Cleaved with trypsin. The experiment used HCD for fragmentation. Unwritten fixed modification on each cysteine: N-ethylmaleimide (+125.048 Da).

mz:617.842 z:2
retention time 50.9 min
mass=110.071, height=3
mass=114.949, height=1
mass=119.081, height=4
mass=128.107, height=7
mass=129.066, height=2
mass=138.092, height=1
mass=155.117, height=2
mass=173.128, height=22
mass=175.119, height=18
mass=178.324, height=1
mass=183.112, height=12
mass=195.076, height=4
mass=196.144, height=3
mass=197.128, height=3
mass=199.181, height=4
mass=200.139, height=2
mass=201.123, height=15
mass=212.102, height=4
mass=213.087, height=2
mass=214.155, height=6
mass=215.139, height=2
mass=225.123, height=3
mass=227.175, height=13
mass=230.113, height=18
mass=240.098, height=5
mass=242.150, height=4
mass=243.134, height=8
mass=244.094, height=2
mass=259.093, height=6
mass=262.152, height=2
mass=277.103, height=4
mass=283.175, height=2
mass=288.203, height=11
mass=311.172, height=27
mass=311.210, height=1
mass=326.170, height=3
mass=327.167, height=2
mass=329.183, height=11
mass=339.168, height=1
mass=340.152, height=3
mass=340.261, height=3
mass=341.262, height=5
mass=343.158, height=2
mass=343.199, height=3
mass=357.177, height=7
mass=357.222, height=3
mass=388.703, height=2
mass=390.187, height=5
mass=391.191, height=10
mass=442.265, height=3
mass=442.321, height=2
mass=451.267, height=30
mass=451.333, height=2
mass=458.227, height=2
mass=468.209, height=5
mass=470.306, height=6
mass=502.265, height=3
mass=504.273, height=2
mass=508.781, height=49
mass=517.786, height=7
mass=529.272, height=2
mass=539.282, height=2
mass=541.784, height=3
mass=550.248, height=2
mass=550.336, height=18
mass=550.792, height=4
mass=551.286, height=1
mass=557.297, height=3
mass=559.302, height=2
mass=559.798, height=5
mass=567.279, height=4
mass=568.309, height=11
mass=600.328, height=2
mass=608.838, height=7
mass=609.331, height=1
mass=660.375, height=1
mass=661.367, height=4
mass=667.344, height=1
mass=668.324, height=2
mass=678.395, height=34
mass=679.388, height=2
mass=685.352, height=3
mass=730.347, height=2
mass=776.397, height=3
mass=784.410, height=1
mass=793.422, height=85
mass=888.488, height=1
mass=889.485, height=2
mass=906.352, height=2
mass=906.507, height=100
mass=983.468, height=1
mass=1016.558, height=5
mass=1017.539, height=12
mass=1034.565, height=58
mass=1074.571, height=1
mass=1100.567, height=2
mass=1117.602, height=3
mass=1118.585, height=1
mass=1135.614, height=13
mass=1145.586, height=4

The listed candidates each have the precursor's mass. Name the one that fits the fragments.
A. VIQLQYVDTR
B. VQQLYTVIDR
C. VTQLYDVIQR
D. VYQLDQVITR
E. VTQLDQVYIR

Answer: E

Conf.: very high
Ions assigned: 173.128 -> a2; 175.119 -> y1; 183.112 -> b2-H2O; 201.123 -> b2; 212.102 -> int TQ-H2O; 214.155 -> int QL-CO; 230.113 -> int TQ; 242.150 -> int QL; 244.094 -> int DQ; 288.203 -> y2; 311.172 -> b3-H2O; 329.183 -> b3; 343.199 -> int TQL; 357.177 -> int QLD; 388.703 -> y6-NH3^2+; 442.265 -> b4; 451.267 -> y3; 458.227 -> int TQLD; 508.781 -> y8-H2O^2+; 517.786 -> y8^2+; 539.282 -> b5-H2O; 550.336 -> y4; 557.297 -> b5; 559.302 -> y9-H2O^2+; 559.798 -> y9-NH3^2+; 568.309 -> y9^2+; 608.838 -> precursor-H2O^2+; 609.331 -> precursor-NH3^2+; 661.367 -> y5-NH3; 667.344 -> b6-H2O; 668.324 -> b6-NH3; 678.395 -> y5; 685.352 -> b6; 776.397 -> y6-NH3; 793.422 -> y6; 888.488 -> y7-H2O; 889.485 -> y7-NH3; 906.507 -> y7; 1016.558 -> y8-H2O; 1017.539 -> y8-NH3; 1034.565 -> y8; 1117.602 -> y9-H2O; 1118.585 -> y9-NH3; 1135.614 -> y9